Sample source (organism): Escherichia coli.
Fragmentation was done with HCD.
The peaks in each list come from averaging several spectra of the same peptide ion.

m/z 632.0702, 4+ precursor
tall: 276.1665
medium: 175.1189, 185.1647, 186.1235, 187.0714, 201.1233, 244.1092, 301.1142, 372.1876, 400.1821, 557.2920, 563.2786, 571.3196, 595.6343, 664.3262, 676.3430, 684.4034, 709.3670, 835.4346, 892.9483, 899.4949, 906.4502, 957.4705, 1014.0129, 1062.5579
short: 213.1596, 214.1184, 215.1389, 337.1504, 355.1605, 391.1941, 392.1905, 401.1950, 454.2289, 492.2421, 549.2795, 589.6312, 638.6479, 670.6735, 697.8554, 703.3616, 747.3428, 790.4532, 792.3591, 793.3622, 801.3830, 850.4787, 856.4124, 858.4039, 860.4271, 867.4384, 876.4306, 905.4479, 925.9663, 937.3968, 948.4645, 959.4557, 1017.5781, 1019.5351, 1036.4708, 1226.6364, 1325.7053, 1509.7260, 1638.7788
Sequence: ADNVVLEN[Deamidated]GGRLDVLTGHTATN[Deamidated]TR, 0.99
Modifications: deamidation on N8 and deamidation on N22 | Calculated mass: 2524.2518 Da | Matched intensity: 64% | Backbone bonds with an ion: 16 of 23 | Protein's organism: Escherichia coli | Residues the ladder does not order: A1-D2, G9-L15
Fragment annotation: y2 = 276.1665 | b3 = 301.1142 | y19^3 = 676.3430 | y20^3 = 709.3670 | y18^2 = 957.4705 | y6 = 664.3262 | y17^2 = 892.9483 | a4 = 372.1876 | internal-NV-CO = 186.1235 | internal-VL-CO = 185.1647 | b4 = 400.1821 | y1 = 175.1189 | y16^3 = 557.2920 | b2 = 187.0714 | y17^3 = 595.6343 | y16^2 = 835.4346 | y19^2 = 1014.0129 | y5 = 563.2786 | y18^3 = 638.6479 | y8 = 858.4039 | y18-H2O^2 = 948.4645 | internal-VL = 213.1596 | y7^2 = 401.1950 | internal-NV = 214.1184 | y9 = 959.4557 | internal-LT = 215.1389 | b8 = 856.4124 | y4 = 492.2421 | y7-H2O^2 = 392.1905 | y3 = 391.1941 | y7 = 801.3830